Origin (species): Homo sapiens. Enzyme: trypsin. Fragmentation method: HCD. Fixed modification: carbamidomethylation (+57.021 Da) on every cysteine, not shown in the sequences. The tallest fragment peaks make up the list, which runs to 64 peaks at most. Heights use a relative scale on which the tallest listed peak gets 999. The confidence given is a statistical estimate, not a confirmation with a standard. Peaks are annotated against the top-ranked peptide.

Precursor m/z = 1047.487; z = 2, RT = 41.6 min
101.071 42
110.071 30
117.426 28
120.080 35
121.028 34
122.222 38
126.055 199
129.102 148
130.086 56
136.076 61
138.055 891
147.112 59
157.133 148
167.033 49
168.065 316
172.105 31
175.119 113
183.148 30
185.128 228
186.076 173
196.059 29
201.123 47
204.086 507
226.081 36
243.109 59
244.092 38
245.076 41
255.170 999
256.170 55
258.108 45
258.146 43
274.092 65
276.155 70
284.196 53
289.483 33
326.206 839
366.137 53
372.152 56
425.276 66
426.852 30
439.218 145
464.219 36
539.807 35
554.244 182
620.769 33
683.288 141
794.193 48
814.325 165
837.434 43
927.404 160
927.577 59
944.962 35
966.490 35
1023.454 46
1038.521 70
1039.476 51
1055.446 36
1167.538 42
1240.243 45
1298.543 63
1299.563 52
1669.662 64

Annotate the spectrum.
147.112: y1 +K
276.155: y2 +E
439.218: y3 +Y
554.244: y4 +D
683.288: y5 +E
814.325: y6 +M
927.404: y7 +L
1298.543: y10 +NEQ
255.170: b2 +[+42.0106]-VL
326.206: b3 +A
425.276: b4 +V
129.102: y1-H2O
130.086: y1-NH3
258.146: y2-H2O
157.133: internal LA-CO
185.128: internal LA
226.081: internal EN-H2O
243.109: internal NQ
244.092: internal EN
245.076: internal ED
258.108: internal QE
284.196: internal LAV
372.152: internal NQE
101.071: Imm-Q
136.076: Imm-Y

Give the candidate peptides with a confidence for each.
{"[+42.0106]-VLAVNQENEQLMEDYEK": 0.99}

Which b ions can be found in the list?
b2, b3 and b4.

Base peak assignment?
The identity of the m/z 255.170 peak is b2: the first 2 residues (VL), charge 1+.

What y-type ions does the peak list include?
y1, y2, y3, y4, y5, y6, y7 and y10.